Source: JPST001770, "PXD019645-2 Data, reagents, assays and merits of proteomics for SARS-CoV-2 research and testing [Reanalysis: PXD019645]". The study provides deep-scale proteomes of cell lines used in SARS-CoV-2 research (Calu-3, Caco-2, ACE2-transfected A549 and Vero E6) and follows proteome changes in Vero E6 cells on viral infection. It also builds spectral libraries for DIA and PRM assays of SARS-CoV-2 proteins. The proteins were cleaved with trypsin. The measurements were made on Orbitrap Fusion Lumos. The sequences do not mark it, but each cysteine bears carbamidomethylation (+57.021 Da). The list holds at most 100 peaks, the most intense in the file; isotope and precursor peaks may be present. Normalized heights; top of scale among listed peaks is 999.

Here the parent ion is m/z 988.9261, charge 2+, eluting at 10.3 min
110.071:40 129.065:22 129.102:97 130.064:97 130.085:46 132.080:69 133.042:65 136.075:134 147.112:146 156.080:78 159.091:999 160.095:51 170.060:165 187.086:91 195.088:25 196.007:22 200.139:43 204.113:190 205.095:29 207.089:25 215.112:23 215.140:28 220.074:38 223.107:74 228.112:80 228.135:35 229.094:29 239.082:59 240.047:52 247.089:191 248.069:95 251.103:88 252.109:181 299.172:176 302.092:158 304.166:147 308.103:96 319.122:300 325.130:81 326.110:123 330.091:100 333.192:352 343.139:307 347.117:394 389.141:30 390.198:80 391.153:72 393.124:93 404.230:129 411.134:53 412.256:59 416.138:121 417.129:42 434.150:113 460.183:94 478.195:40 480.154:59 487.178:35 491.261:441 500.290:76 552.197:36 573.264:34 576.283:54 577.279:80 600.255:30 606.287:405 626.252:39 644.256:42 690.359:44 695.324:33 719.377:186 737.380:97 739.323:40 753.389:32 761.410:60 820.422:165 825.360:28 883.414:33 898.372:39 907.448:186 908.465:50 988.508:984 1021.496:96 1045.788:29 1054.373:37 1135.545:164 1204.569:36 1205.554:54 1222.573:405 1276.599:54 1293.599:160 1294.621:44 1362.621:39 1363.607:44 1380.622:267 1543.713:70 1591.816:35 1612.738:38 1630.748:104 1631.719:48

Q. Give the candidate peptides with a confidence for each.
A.
* WCSYSASNNSTIDSAWK - 99%

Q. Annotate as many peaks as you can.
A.
m/z 147.112: y1
m/z 333.192: y2
m/z 404.230: y3
m/z 491.261: y4
m/z 606.287: y5
m/z 719.377: y6
m/z 820.422: y7
m/z 907.448: y8
m/z 1021.496: y9
m/z 1135.545: y10
m/z 1222.573: y11
m/z 1293.599: y12
m/z 1380.622: y13
m/z 1543.713: y14
m/z 1630.748: y15
m/z 347.117: b2
m/z 434.150: b3
m/z 129.102: y1-H2O
m/z 130.085: y1-NH3
m/z 1204.569: y11-H2O
m/z 1205.554: y11-NH3
m/z 1276.599: y12-NH3
m/z 1362.621: y13-H2O
m/z 1363.607: y13-NH3
m/z 1612.738: y15-H2O
m/z 416.138: b3-H2O
m/z 319.122: a2
m/z 215.140: int TI
m/z 220.074: int CS-CO
m/z 223.107: int SY-CO
m/z 229.094: int NN
m/z 248.069: int CS
m/z 251.103: int SY
m/z 393.124: int CSY-H2O
m/z 411.134: int CSY
m/z 460.183: int DSAW
m/z 133.042: immonium C(cam)
m/z 136.075: immonium Y
m/z 159.091: immonium W
m/z 160.095: immonium W isotope

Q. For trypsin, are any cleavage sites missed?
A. Missed sites: 0.

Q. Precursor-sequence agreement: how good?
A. Taking 988.9258 as the calculated m/z, the error equals +0.3 ppm.